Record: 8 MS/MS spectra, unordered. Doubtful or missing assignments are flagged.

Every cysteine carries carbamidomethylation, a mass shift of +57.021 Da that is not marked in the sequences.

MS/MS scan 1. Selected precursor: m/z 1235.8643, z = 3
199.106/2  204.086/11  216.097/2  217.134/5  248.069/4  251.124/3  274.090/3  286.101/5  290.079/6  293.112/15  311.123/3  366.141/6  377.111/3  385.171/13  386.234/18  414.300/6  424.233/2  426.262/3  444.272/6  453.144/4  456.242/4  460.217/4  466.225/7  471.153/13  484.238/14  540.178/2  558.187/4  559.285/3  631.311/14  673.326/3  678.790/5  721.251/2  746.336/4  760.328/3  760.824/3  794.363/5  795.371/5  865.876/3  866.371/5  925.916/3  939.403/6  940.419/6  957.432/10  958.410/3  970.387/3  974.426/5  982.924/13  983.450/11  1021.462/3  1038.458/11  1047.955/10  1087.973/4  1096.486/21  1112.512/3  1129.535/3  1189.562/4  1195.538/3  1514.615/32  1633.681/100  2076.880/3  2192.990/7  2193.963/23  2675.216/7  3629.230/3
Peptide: IHHGFLYDEEDYNPFSQVPTGEVFYYSCEY - very likely, 90%
PTMs: only the fixed ones
Bonds covered: 14 of 29
Ion assignments: 199.106 internal-PT | 216.097 internal-SQ | 248.069 internal-SC | 290.079 internal-CE | 293.112 y2-H2O | 311.123 y2 | 377.111 internal-SCE | 385.171 internal-PTGE | 453.144 y3-H2O | 460.217 internal-PFSQ | 471.153 y3 | 484.238 internal-PTGEV | 540.178 y4-H2O | 558.187 y4 | 559.285 internal-PFSQV | 631.311 internal-PTGEVF | 678.790 b11^2 | 721.251 y5 | 760.328 b12^2 | 760.824 b12^2 M+1 | 865.876 b14^2 | 866.371 b14^2 M+1 | 939.403 b15^2 | 982.924 b16^2 | 1087.973 b18-NH3^2 | 1096.486 b18^2 | 1112.512 b9 | 1195.538 b20^2 | 1514.615 y12 | 1633.681 b13 | 2675.216 b23

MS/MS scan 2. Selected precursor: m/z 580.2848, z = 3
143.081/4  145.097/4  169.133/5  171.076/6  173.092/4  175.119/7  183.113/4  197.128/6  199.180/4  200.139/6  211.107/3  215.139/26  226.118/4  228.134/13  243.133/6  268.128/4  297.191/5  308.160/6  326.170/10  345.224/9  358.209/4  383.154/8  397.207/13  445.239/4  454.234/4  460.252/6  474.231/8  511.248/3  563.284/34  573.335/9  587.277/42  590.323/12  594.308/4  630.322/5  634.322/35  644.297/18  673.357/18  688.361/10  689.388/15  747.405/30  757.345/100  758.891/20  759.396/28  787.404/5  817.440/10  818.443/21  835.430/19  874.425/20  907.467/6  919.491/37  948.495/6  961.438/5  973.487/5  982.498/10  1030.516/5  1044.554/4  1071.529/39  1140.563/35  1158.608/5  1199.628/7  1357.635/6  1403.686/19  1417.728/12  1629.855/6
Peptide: AGPVGP[+15.9949]P[+15.9949]GLGFP[+15.9949]GP[+15.9949]P[+15.9949]GER - likely, 70%
Ion assignments: 175.119 y1 | 226.118 b3 | 228.134 internal-GLG | 397.207 internal-P[+15.9949]P[+15.9949]GL | 474.231 y4 | 587.277 y5 | 644.297 y6 | 757.345 y7 | 835.430 b10 | 961.438 y9 | 982.498 b11 | 1357.635 y13

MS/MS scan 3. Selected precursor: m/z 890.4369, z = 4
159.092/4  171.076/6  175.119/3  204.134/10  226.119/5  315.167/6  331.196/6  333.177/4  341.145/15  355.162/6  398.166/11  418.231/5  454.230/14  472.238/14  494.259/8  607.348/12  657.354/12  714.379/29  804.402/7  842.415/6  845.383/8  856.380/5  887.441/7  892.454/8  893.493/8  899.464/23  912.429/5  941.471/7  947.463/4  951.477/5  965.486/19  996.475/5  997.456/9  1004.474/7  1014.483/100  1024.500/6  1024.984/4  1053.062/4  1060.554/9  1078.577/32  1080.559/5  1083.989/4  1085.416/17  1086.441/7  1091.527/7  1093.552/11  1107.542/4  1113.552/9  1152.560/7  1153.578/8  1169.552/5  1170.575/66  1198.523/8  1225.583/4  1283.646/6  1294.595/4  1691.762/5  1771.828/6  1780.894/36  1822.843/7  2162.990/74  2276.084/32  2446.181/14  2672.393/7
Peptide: EDKVPGPLEIPSGMEDAGPGADIIGVN[+0.9840]GQGPNLEGK - very likely, 90%
PTMs: deamidation on N27
Bonds covered: 15 of 35
Ion assignments: 204.134 y2 | 226.119 internal-AGP | 315.167 y3-H2O | 333.177 y3 | 341.145 internal-DAGP | 355.162 b3-H2O | 454.230 b4-H2O | 472.238 b4 | 494.259 internal-PGPLE | 607.348 internal-PGPLEI | 657.354 y6 | 714.379 y7 | 899.464 y9 | 965.486 b9 | 996.475 y10-H2O | 997.456 y10-NH3 | 1014.483 y10 | 1024.500 b21^2 | 1060.554 b10-H2O | 1078.577 b10 | 1113.552 y11 | 1152.560 y12-H2O | 1170.575 y12 | 1283.646 y13 | 1822.843 b18 | 2162.990 b22 | 2276.084 b23 | 2446.181 b25

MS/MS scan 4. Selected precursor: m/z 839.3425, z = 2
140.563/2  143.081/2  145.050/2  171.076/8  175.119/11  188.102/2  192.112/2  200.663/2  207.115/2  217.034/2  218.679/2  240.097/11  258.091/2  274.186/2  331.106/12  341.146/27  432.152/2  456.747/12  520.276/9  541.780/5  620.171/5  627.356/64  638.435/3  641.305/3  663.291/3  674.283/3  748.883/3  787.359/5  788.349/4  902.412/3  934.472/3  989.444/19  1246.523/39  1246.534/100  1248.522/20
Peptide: [+26.0157]-SGCTPCSCDPQGAVR - very likely, 85%
PTMs: an acetaldehyde adduct on the N-terminus
Bonds covered: 8 of 14
Ion assignments: 143.081 a2 | 171.076 b2 | 175.119 y1 | 258.091 internal-PC | 274.186 y2 | 331.106 b3 | 341.146 internal-DPQ | 432.152 b4 | 627.356 y6 | 902.412 y8 | 989.444 y9 | 1246.534 y11

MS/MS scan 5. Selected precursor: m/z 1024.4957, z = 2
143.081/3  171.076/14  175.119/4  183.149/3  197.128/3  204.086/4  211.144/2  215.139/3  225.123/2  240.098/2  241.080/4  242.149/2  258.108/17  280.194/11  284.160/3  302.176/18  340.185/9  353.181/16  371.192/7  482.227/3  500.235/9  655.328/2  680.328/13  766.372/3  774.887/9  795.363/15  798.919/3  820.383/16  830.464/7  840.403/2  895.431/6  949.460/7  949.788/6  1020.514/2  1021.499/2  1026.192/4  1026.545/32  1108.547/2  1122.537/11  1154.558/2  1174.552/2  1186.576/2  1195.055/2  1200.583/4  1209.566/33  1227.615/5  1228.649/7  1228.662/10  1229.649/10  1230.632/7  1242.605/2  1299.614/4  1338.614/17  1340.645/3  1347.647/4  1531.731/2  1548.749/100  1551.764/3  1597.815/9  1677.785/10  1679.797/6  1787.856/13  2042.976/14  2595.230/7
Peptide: EIQEPLESVEVN[+0.9840]QETFR - very likely, 95%
PTMs: deamidation on N12
Bonds covered: 9 of 16
Ion assignments: 175.119 y1 | 183.149 internal-PL-CO | 211.144 internal-PL | 215.139 a2 | 225.123 b2-H2O | 240.098 internal-QE-H2O | 242.149 internal-IQ | 258.108 internal-QE | 340.185 internal-EPL | 353.181 b3-H2O | 371.192 b3 | 482.227 b4-H2O | 500.235 b4 | 655.328 internal-PLESVE | 680.328 y5 | 766.372 y13-NH3^2 | 774.887 y13^2 | 795.363 y6 | 1122.537 y9 | 1154.558 b10 | 1209.566 y10 | 1338.614 y11 | 1531.731 y13-NH3 | 1548.749 y13 | 1677.785 y14 | 1787.856 y15-H2O

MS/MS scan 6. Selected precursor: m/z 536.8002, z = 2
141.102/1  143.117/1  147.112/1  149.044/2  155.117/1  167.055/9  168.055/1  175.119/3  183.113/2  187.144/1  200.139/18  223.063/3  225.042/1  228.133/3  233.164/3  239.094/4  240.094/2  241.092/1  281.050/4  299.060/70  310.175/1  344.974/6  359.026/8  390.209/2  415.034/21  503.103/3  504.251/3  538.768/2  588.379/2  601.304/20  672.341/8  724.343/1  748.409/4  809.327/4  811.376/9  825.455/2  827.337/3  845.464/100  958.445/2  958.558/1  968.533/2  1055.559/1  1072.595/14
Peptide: NIPCAVTK[+14.0157]R - very likely, 85%
PTMs: methylation on K8
Bonds covered: 5 of 8
Ion assignments: 175.119 y1 | 200.139 a2 | 228.133 b2 | 588.379 y5 | 748.409 y6 | 845.464 y7 | 958.558 y8 | 1072.595 prec

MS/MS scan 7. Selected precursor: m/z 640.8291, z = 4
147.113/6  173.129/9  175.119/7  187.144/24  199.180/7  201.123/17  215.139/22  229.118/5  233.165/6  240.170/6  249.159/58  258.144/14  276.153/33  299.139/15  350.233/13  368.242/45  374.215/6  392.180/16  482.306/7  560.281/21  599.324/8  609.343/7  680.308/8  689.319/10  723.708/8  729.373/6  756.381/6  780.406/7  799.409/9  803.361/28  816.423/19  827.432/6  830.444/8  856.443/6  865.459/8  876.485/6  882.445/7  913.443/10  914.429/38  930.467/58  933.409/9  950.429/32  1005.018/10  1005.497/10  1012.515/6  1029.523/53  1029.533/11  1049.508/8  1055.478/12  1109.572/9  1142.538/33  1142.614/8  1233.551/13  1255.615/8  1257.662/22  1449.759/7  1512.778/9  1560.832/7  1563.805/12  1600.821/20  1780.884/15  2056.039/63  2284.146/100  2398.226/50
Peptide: YLDIPK[+14.0157]MLDAEDIVNTARPDEK - likely, 65% / YLDIPKMLD[+14.0157]AEDIVNTARPDEK - long shot, 15%
Ion assignments for the first candidate: 147.113 y1 | 249.159 a2 | 258.144 y2-H2O | 276.153 y2 | 392.180 b3 | 599.324 internal-PK[+14.0157]MLD | 723.708 y19^3 | 729.373 y13^2 | 799.409 y7-NH3 | 816.423 y7 | 913.443 y8-NH3 | 930.467 y8 | 1012.515 y9-NH3 | 1029.533 y9 | 1142.614 y10 | 1257.662 y11 | 2056.039 y18 | 2284.146 y20

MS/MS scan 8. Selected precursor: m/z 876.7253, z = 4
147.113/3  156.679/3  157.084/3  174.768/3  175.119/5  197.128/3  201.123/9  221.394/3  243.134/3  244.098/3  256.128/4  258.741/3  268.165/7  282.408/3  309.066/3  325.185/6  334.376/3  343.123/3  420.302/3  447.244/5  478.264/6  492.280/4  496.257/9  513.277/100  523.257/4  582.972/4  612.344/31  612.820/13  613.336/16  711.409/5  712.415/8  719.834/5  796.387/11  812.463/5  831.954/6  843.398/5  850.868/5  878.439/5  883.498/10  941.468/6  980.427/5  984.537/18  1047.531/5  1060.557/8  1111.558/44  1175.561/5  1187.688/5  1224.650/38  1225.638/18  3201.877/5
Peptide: MSHLK[+14.0157]VGSAADIPINISETDLSLLTATVVPPSGR - long shot, 30% / MSHLKVGSAAD[+14.0157]IPINISETDLSLLTATVVPPSGR - long shot, 5%
Ion assignments for the first candidate: 175.119 y1 | 197.128 internal-VP | 201.123 internal-IS | 325.185 internal-PIN | 496.257 y5-NH3 | 513.277 y5 | 612.344 y6 | 612.820 b12^2 | 711.409 y7 | 812.463 y8 | 883.498 y9 | 984.537 y10 | 1047.531 b20^2 | 1111.558 b11 | 1224.650 b12

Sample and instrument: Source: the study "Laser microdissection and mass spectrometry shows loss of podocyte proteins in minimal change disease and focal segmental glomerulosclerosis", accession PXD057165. Sample from Homo sapiens. Observational proteomic study comparing podocyte proteins in laser-microdissected glomeruli from kidney biopsies of adults with minimal change disease and primary focal segmental glomerulosclerosis against membranous nephropathy (proteinuric control) and time-zero kidney transplant biopsies (nonproteinuric control). Each case was processed and analysed separately by label-free LC-MS/MS. Enzyme: trypsin. The spectra were recorded on Q Exactive.